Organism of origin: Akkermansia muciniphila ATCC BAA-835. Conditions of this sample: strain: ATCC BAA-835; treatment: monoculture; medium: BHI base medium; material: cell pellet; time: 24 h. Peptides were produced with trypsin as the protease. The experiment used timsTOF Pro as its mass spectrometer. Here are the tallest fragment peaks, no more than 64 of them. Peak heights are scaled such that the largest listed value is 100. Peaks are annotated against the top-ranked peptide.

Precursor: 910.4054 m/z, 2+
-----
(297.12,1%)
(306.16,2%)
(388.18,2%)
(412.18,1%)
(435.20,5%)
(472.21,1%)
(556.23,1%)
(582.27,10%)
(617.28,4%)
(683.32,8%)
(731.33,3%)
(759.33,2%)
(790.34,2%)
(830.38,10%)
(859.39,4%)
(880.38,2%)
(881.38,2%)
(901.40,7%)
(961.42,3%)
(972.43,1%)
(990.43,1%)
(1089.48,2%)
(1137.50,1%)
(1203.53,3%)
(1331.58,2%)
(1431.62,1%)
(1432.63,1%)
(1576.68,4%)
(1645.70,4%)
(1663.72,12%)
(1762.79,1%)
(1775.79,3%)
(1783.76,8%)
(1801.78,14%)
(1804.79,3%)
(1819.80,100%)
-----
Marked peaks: 306.16 -> y2+, 388.18 -> b5+, 435.20 -> y3+, 472.21 -> internal TQNQ, 582.27 -> y4+, 617.28 -> b7+, 683.32 -> y5+, 731.33 -> b8+, 830.38 -> y6+, 859.39 -> b9+, 901.40 -> precursor-H2O++, 961.42 -> y7+, 972.43 -> b10-H2O+, 990.43 -> b10+, 1089.48 -> y8+, 1137.50 -> b11+, 1203.53 -> y9+, 1331.58 -> y10+, 1432.63 -> y11+, 1576.68 -> y13+, 1645.70 -> b15+, 1663.72 -> y14+, 1762.79 -> y15+, 1819.80 -> precursor+
Suggested sequence: GVSGSTQNQMFTFEMR, 0.99
Calculated mass: 1818.8029 Da | Explained intensity: 83% | Bonds covered: 14 of 15 | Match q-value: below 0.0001 | Neutral mass: 1818.796 Da | Residues the ladder does not order: G4-S5